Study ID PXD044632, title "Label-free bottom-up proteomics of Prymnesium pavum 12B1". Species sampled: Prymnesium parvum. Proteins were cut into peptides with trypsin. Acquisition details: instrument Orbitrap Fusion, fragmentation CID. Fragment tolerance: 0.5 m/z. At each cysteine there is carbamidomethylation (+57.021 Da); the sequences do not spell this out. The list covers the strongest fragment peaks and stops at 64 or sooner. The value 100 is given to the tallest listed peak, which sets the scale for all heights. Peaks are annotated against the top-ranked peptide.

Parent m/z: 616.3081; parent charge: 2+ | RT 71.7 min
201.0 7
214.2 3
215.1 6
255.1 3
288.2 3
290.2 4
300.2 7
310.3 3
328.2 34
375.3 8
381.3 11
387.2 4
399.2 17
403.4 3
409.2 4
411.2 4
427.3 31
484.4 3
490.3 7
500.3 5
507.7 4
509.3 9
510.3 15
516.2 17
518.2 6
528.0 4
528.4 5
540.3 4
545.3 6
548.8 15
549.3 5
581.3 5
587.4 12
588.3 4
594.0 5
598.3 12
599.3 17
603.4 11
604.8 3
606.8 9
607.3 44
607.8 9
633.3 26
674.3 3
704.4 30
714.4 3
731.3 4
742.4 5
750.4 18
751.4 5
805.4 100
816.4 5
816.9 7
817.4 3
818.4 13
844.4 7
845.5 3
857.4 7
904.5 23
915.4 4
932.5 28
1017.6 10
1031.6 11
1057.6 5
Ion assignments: {"y2": 290.2, "y4": 518.2, "y5": 633.3, "y6": 704.4, "y7": 805.4, "y8": 904.5, "y9": 1017.6, "y9(2+)": 509.3, "b2": 215.1, "b3": 328.2, "b4": 427.3, "b5": 528.4, "b6": 599.3, "b7": 714.4, "b10": 1057.6, "b3-18": 310.3, "b4-18": 409.2, "b5-18": 510.3, "b6-18": 581.3, "a3": 300.2, "a4": 399.2, "prec-18(2+)": 607.3}
Peptide call: VDLVTADDLDR [99%]
Monoisotopic mass: 1230.6092 Da
Mass error: -6.1 ppm
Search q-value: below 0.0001
From protein: CobW C-terminal domain-containing protein (AB1Y20_004920, A0AB34IY23)
Location: 168-178
Protein's organism: Prymnesium parvum
Residues the ladder does not order: V1-D2, D8-L9